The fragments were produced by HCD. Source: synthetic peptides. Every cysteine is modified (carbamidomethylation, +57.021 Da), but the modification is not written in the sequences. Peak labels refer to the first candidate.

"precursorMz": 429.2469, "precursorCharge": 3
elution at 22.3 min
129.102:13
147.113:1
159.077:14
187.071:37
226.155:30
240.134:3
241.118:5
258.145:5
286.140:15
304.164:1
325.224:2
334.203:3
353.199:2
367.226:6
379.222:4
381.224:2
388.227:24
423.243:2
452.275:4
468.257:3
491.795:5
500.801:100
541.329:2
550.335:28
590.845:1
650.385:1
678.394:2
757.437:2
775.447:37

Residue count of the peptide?
It contains 12 residues.

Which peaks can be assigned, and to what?
147.113,y1 +K
381.224,y3 +PH
468.257,y4 +S
678.394,y6 +PL
775.447,y7 +P
388.227,y7++
452.275,y8++ +K
500.801,y9++ +P
334.203,y9+++
550.335,y10++ +V
367.226,y10+++
187.071,b2 +DA
286.140,b3 +V
353.199,b7++
129.102,y1-H2O
757.437,y7-H2O
379.222,y7-H2O++
491.795,y9-H2O++
541.329,y10-H2O++
159.077,a2
258.145,a3
423.243,precursor-H2O+++
226.155,internal PK
325.224,internal VPK

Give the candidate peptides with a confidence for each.
DAVPKPPLSPHK
Probability: 99%